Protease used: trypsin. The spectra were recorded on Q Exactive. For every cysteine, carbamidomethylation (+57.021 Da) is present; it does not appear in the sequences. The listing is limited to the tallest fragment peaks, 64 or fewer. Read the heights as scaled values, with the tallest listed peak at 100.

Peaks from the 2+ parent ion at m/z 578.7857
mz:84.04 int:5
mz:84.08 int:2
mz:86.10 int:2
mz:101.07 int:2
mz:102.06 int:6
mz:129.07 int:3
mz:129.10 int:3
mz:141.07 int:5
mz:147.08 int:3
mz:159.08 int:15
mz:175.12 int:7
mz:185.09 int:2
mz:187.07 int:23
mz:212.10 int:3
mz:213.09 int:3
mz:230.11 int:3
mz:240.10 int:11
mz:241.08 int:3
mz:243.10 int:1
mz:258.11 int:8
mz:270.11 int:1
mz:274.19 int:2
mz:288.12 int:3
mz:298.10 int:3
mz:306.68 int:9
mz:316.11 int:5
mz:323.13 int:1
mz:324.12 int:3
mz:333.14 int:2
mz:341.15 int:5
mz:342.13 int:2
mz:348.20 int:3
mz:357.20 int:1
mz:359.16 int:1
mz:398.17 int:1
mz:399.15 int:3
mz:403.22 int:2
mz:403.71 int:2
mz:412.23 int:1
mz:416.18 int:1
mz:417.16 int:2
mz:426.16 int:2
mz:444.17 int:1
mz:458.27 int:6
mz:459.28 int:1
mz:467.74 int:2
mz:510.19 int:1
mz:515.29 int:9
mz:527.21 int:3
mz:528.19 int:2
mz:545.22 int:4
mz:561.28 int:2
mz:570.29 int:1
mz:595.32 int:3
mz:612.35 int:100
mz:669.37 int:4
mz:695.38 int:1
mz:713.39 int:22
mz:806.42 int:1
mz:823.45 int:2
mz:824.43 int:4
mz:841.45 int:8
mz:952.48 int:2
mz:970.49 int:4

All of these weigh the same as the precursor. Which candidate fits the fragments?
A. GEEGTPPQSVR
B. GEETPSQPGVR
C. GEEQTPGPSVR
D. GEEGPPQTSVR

Final answer: C, GEEQTPGPSVR. Count the b and y ions that match: 6 for A, 7 for B, 14 for C and 6 for D.

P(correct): 99%
Peak assignments:
  175.12 y1
  274.19 y2
  458.27 y4
  515.29 y5
  612.35 y6
  306.68 y6++
  713.39 y7
  357.20 y7++
  841.45 y8
  970.49 y9
  187.07 b2
  316.11 b3
  444.17 b4
  545.22 b5
  595.32 y6-NH3
  695.38 y7-H2O
  348.20 y7-H2O++
  823.45 y8-H2O
  824.43 y8-NH3
  412.23 y8-H2O++
  952.48 y9-H2O
  298.10 b3-H2O
  426.16 b4-H2O
  527.21 b5-H2O
  528.19 b5-NH3
  159.08 a2
  288.12 a3
  416.18 a4
  185.09 int(PS)
  212.10 int(QT-H2O)
  230.11 int(QT)
  240.10 int(EQ-H2O)
  258.11 int(EQ)
  341.15 int(EQT-H2O)
  359.16 int(EQT)
  84.04 immonium E-H2O
  101.07 immonium Q
  102.06 immonium E